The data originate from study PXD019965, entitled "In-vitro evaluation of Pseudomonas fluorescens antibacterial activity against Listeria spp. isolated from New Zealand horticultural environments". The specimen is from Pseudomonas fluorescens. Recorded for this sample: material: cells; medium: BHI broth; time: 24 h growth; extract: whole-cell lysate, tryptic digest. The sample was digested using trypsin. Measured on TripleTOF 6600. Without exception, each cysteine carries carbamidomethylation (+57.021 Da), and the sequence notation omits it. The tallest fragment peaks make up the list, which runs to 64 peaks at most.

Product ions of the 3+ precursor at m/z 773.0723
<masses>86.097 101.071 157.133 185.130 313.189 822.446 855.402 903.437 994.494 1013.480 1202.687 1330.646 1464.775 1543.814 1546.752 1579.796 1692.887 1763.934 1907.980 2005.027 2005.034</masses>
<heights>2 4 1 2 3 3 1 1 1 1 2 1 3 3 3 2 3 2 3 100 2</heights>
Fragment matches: 1202.687 -> y_10, 1464.775 -> y_12, 1579.796 -> y_13, 1692.887 -> y_14, 1763.934 -> y_15, 1907.980 -> y_17, 2005.027 -> y_18, 185.130 -> b_2, 313.189 -> b_3, 994.494 -> y_18-NH3++, 157.133 -> a_2, 86.097 -> Imm-L/I, 101.071 -> Imm-Q
Suggested sequence: ALQPGSALDFDQRVQAVQAFR
Confidence in the match: 90%
Chemical formula: C102H161N31O31 | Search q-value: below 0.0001 | Protein: Glycine--tRNA ligase beta subunit (glyS, C3KE40) | Location: 546-566 | Species: Pseudomonas fluorescens | Precursor neutral mass: 2316.195 Da | Order not fixed by the main ion series: A1-L2, G5-S6, F10-D11, Q12-R21